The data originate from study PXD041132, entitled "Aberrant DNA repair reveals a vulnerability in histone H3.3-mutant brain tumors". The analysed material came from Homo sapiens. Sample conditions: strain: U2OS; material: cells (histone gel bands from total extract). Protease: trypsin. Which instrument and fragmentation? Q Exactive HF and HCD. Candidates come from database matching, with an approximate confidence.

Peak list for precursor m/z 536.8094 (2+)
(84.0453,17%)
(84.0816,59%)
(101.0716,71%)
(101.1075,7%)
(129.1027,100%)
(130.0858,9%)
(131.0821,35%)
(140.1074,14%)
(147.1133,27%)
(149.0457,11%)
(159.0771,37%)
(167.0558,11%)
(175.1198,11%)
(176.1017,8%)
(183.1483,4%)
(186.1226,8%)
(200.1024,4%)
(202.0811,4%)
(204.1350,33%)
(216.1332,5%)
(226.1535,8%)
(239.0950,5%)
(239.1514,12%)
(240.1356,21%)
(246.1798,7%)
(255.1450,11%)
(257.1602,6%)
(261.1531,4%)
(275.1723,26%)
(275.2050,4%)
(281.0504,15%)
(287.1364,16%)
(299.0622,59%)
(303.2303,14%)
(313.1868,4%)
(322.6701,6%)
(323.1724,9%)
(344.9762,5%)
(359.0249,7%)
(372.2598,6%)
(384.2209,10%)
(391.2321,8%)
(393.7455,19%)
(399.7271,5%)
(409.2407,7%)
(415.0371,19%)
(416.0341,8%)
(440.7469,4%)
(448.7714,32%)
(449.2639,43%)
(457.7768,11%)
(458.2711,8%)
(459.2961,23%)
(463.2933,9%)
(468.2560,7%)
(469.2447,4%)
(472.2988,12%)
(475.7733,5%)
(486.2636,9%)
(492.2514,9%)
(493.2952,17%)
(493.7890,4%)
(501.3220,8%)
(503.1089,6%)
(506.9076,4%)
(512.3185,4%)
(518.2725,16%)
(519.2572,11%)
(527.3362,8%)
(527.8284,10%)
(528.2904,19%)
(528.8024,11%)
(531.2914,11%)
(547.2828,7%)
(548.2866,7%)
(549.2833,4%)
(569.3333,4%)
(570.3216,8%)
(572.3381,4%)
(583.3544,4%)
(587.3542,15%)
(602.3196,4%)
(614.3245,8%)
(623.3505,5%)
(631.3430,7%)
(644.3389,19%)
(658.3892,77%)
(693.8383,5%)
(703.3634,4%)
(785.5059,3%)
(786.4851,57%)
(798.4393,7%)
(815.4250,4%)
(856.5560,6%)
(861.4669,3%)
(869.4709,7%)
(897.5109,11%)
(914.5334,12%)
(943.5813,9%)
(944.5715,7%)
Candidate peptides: {"SAQKAQK[+56.0262]AGK": "strong, 90%"}
Modified residues: propionylation on K7; Elemental formula: C45H81N15O15; Calculated monoisotopic mass: 1071.6037 Da; Matched intensity: 58%; Backbone bonds with an ion: 9 of 9; Protein: Elongation factor 1-alpha 2 (EEF1A2, Q05639); Organism: Homo sapiens; Observed mass: 1071.604 Da
Fragment ions: 129.10 -> y(1)-H2O, 658.39 -> y(6), 101.07 -> imm. Q, 84.08 -> imm. K-NH3, 786.49 -> y(7), 449.26 -> y(8)-NH3++, 159.08 -> b(2), 131.08 -> a(2), 204.14 -> y(2), 147.11 -> y(1), 275.17 -> y(3), 459.30 -> y(4), 393.75 -> y(7)++, 528.29 -> prec-NH3++, 493.30 -> y(9)++, 84.05 -> imm. Q-NH3, 287.14 -> b(3), 587.35 -> y(5), 914.53 -> y(8), 457.78 -> y(8)++, 897.51 -> y(8)-NH3, 130.09 -> y(1)-NH3, 486.26 -> b(5), 186.12 -> y(2)-H2O, 458.27 -> a(5), 614.32 -> b(6), 570.32 -> y(5)-NH3, 101.11 -> imm. K, 468.26 -> b(5)-H2O, 798.44 -> b(7), 257.16 -> y(3)-H2O, 399.73 -> b(7)++, 313.19 -> int K[+56.0262]AG, 469.24 -> b(5)-NH3, 512.32 -> int KAQK[+56.0262]